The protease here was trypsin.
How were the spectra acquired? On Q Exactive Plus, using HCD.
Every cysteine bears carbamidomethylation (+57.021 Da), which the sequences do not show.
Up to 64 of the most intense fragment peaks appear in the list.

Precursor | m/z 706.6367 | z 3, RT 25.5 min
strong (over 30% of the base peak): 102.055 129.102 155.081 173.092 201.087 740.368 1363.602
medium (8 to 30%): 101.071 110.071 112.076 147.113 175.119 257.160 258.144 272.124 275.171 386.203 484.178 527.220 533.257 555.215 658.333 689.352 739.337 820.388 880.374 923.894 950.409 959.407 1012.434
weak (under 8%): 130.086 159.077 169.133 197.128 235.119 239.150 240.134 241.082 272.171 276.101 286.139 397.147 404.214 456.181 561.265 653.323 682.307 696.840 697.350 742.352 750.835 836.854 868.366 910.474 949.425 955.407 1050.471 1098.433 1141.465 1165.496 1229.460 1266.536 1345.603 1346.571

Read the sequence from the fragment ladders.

With a charge of 3+, the precursor at m/z 706.6367 amounts to 2116.888 Da as a neutral molecule.

The y ions, taken from the C-terminus, build up from water plus a proton (19.018):
y1 147.113: +128.095 = K
y2 275.171: +128.058 = Q
y3 404.214: +129.043 = E
y4 533.257: +129.043 = E
y ion 689.352: +156.095 = a gap, perhaps R, or G + V
y ion 820.388: +131.036 = M
y ion 949.425: +129.037 = E
y ion 1050.471: +101.046 = T
y ion 1165.496: +115.025 = D
y ion 1266.536: +101.040 = T
y ion 1363.602: +97.066 = P
Step from the final y ion to the whole peptide (MH+): 754.29 = an open gap

b ions read from the N-terminal end; the starting point is a proton (1.007):
b2 201.087: +200.080 = a gap, perhaps A + E
b3 272.124: +71.037 = A

b 272.124 plus y 1363.602 differs from the neutral mass plus two protons by 483.18 = an open gap

That gives [200.080 Da]A[483.18 Da]PTDTEM[156.095 Da]EEQK; these steps do not settle the rest.

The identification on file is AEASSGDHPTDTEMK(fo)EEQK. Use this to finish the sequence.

AE weighs 200.080, for the gap of 200.080.
SSGDH weighs 483.171, for the gap of 483.18.
K(fo) weighs 156.090, for the gap of 156.095.
Calculated mass 2116.886 Da; observed 2116.888 Da.

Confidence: 90%
Annotated peaks: [(101.071, "imm(Q)"), (102.055, "imm(E)"), (110.071, "imm(H)"), (129.102, "y1-H2O"), (130.086, "y1-NH3"), (147.113, "y1"), (159.077, "internal-AS"), (173.092, "a2"), (201.087, "b2"), (235.119, "internal-HP"), (257.160, "y2-H2O"), (258.144, "y2-NH3"), (272.124, "b3"), (275.171, "y2"), (286.139, "internal-K(fo)E"), (386.203, "y3-H2O"), (397.147, "internal-SGDH"), (404.214, "y3"), (533.257, "y4"), (682.307, "y11^2+"), (689.352, "y5"), (750.835, "y12^2+"), (820.388, "y6"), (836.854, "y14^2+"), (880.374, "y15^2+"), (923.894, "y16^2+"), (949.425, "y7"), (950.409, "y17-H2O^2+"), (959.407, "y17^2+"), (1050.471, "y8"), (1165.496, "y9"), (1266.536, "y10"), (1345.603, "y11-H2O"), (1346.571, "y11-NH3"), (1363.602, "y11")]